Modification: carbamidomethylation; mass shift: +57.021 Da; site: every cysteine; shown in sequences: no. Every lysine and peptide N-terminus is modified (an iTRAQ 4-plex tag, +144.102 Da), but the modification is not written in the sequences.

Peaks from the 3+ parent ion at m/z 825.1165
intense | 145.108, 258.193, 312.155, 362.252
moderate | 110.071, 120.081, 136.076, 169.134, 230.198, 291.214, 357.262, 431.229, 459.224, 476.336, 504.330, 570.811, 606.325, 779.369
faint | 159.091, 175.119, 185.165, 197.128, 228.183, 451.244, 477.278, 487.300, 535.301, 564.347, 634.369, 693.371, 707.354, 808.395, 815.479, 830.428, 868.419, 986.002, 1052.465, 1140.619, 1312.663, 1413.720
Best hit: IVFPVDFVTGDKFDENAK 0.75
Matched peaks: y1 (291.214); y2 (362.252); b1 (258.193); b2 (357.262); b3 (504.330); b6 (815.479); a1 (230.198); a3 (476.336); int. PV-CO (169.134); int. PV (197.128); int. PVD (312.155); int. FPVD (459.224); int. DKF (535.301); Imm-F (120.081); whole tag (145.108)

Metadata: Biological source: Mus musculus. Experimental condition: material: sperm; itraq mix: Cmtm4 knockout and wild type. Cleavage enzyme: trypsin. What were the spectra measured on? Q Exactive.